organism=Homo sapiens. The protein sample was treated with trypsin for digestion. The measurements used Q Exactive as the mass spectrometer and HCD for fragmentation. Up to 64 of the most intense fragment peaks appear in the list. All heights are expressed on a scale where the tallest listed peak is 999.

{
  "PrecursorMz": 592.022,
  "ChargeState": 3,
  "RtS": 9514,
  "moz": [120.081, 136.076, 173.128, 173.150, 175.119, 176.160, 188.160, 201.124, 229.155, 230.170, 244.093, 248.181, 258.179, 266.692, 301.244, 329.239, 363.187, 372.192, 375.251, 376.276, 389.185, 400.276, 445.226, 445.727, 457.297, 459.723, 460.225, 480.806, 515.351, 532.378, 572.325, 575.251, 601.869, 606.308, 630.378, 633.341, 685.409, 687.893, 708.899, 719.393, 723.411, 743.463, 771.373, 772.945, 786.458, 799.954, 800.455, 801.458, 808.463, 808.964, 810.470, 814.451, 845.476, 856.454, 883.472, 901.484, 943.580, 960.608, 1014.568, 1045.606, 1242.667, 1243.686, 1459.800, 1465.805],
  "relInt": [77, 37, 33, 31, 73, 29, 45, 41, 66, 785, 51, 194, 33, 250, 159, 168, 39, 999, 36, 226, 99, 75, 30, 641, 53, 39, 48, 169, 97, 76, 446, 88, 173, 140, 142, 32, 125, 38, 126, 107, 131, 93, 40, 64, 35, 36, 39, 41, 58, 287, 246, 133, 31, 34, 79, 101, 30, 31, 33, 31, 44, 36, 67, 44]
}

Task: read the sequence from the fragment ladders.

At charge 3+, a precursor m/z of 592.022 gives a neutral mass of 1773.044 Da.

The y series goes from the C-terminus, and its starting value is water plus a proton (19.018):
y1 376.276: +357.258 = K(+229.16)
y2 532.378: +156.102 = R
y? 960.608: +428.230 = residues left unassigned
Between the last y ion and the whole peptide (MH+): 813.44 = residues left unassigned

b series from the N-terminal end, starting value H+ (1.007):
b1 329.239: +328.232 = V with the terminal +229.16
b2 400.276: +71.037 = A
b3 457.297: +57.021 = G
b4 572.325: +115.028 = D
b5 685.409: +113.084 = L/I
b6 814.451: +129.042 = E
b7 901.484: +87.033 = S
b8 1014.568: +113.084 = L/I
b10 1242.667: +228.099 = a gap that may be D + L/I, or E + V, or M + P, or N + N (this step gives no order)
The gap from the last b ion to the whole peptide (MH+, less water) is 513.37, which corresponds to a gap that may be K(+229.16) + R (this step gives no order)

Partial sequence: [TMT6plex]-VAGDLESL(228.099 Da)RK[TMT6plex]. Any L could be I.

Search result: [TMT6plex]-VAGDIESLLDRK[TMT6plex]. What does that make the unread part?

228.099 Da is LD, whose residues add up to 228.111.
The peptide's calculated mass is 1773.040 Da.

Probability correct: 99%
Labelled peaks: 230.170 = cleaved tag, 572.325 = b4, 266.692 = y2(2+), 376.276 = y1, 601.869 = y8(2+), 480.806 = y6(2+), 329.239 = b1, 301.244 = a1, 630.378 = y3-NH3, 814.451 = b6, 723.411 = y11(2+), 685.409 = b5, 901.484 = b7, 515.351 = y2-NH3, 743.463 = y4-NH3, 883.472 = b7-H2O, 532.378 = y2, 400.276 = b2, 457.297 = b3, 244.093 = int. AGD, 1242.667 = b10, 687.893 = y10(2+), 786.458 = a6, 1014.568 = b8, 258.179 = y2-NH3(2+), 960.608 = y6, 943.580 = y6-NH3